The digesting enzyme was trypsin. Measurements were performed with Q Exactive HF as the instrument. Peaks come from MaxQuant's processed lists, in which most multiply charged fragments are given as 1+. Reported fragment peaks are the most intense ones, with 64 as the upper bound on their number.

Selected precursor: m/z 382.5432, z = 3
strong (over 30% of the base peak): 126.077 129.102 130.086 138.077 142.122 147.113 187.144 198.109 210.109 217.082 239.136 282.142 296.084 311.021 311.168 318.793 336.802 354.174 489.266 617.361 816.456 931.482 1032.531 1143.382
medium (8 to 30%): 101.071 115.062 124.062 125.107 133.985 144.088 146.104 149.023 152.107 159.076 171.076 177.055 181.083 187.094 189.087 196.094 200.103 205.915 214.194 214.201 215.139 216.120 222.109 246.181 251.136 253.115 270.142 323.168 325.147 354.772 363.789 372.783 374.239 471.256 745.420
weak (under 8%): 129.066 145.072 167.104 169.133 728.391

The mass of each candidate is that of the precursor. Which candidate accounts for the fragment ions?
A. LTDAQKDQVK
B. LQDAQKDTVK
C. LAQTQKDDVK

A
Ion types: b and y; matched: 10 for A, 3 for B and 3 for C.

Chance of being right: 99%
Labelled peaks: 147.113 (y1); 246.181 (y2); 374.239 (y3); 489.266 (y4); 617.361 (y5); 745.420 (y6); 816.456 (y7); 931.482 (y8); 311.168 (y8 3+); 1032.531 (y9); 215.139 (b2); 129.102 (y1-H2O); 130.086 (y1-NH3); 471.256 (y4-H2O); 728.391 (y6-NH3); 187.144 (a2); 101.071 (imm. Q)